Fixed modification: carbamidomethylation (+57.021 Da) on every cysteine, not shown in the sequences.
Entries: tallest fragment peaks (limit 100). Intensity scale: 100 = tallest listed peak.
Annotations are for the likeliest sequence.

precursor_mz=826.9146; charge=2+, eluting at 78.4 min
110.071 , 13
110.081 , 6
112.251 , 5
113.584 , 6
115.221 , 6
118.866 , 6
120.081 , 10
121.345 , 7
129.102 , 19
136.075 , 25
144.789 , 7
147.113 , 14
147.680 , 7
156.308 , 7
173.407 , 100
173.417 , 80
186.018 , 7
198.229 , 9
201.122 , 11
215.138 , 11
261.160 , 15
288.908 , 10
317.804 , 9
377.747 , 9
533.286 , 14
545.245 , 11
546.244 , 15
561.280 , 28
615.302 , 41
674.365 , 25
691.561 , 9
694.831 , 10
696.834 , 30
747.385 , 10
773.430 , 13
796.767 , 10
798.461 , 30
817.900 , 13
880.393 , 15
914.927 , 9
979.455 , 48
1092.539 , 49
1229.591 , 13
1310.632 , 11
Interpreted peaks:
y1	147.11
y8	880.39
y9	979.46
y10	1092.54
y11	1229.59
y11²⁺	615.30
y12²⁺	696.83
b2	261.16
b4	561.28
b5	674.37
b6	773.43
y1-H2O	129.10
a4	533.29
precursor-H2O²⁺	817.90
imm(H)	110.07
imm(F)	120.08
imm(Y)	136.08
First choice: LFYHIVDSDEVSTK [strong, 90%]
Mods: none
Error: +3.2 ppm
Explained intensity: 48%
Source protein: Structural maintenance of chromosomes protein 3 (SMC3, Q9UQE7)
Location: 558-571
Taxon: Homo sapiens
Observed mass: 1651.815 Da
Order not fixed by the main ion series: L1-F2, D7-T13

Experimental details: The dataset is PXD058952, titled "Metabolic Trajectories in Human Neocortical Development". The sample material stems from Homo sapiens. Proteins were cut into peptides with trypsin. The mass spectrometer used was Orbitrap Fusion, with HCD as the fragmentation method.